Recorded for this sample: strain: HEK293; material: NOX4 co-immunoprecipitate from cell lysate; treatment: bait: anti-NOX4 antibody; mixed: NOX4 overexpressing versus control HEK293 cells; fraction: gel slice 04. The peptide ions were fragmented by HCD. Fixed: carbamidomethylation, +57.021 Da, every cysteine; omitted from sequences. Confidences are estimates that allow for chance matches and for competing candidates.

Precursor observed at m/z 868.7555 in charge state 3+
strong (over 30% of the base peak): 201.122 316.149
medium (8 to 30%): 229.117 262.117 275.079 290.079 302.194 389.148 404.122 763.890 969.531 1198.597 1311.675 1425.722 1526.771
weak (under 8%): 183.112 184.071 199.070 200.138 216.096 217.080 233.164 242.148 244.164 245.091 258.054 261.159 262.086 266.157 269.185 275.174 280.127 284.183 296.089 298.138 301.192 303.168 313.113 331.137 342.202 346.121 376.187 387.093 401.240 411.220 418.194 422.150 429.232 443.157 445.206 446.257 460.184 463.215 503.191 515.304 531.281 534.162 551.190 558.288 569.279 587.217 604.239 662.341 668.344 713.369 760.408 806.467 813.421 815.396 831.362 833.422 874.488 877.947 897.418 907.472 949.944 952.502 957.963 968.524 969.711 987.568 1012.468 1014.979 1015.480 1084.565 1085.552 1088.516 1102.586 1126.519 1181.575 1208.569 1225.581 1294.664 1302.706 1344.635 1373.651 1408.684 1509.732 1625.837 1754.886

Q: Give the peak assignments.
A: 969.531 = y(8), 1198.597 = y(10), 1311.675 = y(11), 1425.722 = y(12), 713.369 = y(12)²⁺, 1526.771 = y(13), 763.890 = y(13)²⁺, 1625.837 = y(14), 813.421 = y(14)²⁺, 1754.886 = y(15), 877.947 = y(15)²⁺, 957.963 = y(16)²⁺, 1014.979 = y(17)²⁺, 1088.516 = y(18)²⁺, 201.122 = b(2), 316.149 = b(3), 429.232 = b(4), 952.502 = y(8)-NH3, 1181.575 = y(10)-NH3, 1294.664 = y(11)-NH3, 1408.684 = y(12)-NH3, 1509.732 = y(13)-NH3, 183.112 = b(2)-H2O, 298.138 = b(3)-H2O

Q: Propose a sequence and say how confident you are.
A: SLDLFNCEVTNLNDYGENVFKL
Certainty: probable

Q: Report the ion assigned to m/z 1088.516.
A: Peak m/z 1088.516 -> y(18)²⁺: the last 18 residues (FNCEVTNLNDYGENVFKL), charge 2+.

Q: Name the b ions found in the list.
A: b2, b3 and b4.